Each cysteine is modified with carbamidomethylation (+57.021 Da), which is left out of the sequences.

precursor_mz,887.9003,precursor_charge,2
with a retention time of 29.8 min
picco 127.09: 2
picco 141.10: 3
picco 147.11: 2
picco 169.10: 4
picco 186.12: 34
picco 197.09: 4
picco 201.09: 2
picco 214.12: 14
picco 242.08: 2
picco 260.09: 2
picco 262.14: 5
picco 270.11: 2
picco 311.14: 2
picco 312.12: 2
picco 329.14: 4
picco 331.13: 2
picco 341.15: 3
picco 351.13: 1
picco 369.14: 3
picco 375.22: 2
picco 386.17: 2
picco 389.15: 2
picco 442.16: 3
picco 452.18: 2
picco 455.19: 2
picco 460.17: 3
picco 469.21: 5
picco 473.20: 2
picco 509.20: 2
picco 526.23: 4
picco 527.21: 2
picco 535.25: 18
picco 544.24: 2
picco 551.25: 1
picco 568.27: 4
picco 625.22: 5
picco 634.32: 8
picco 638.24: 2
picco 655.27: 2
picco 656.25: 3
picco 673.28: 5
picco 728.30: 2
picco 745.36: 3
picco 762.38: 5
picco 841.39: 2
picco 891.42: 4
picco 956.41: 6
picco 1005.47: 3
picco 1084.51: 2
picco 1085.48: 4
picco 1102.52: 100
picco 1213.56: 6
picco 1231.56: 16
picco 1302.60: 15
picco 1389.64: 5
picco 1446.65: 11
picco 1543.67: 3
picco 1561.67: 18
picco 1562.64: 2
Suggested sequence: NVDGSAEPNEQVCLDK, 99%
Elemental formula: C71H115N21O30S; Explained intensity: 90%; Bonds covered: 14 of 15; Protein: HPt domain-containing protein (SMACR_06235, A0A8S8ZMH7); Location: 112-127; Species: Sordaria macrospora; Neutral mass: 1773.786 Da; Residues whose order the peaks leave open: N1-V2
Interpreted peaks: y1 147.11; a2 186.12; b2-NH3 197.09; int. AE 201.09; b2 214.12; int. DGS-H2O 242.08; int. DGS 260.09; y2 262.14; b3-H2O 311.14; b3-NH3 312.12; b3 329.14; int. DGSA 331.13; int. EPN 341.15; b4-NH3 369.14; y3 375.22; b4 386.17; int. CLD 389.15; b5-H2O 455.19; int. PNEQ 469.21; b5 473.20; b6-H2O 526.23; b6-NH3 527.21; y4 535.25; b6 544.24; int. PNEQV 568.27; y5 634.32; b7-H2O 655.27; b7-NH3 656.25; b7 673.28; int. PNEQVC 728.30; y6-NH3 745.36; y6 762.38; y7 891.42; y8 1005.47; y9-H2O 1084.51; y9-NH3 1085.48; y9 1102.52; y10-H2O 1213.56; y10 1231.56; y11 1302.60; y12 1389.64; y13 1446.65; y14-H2O 1543.67; y14 1561.67

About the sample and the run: Species sampled: Sordaria macrospora. Proteolysis: trypsin.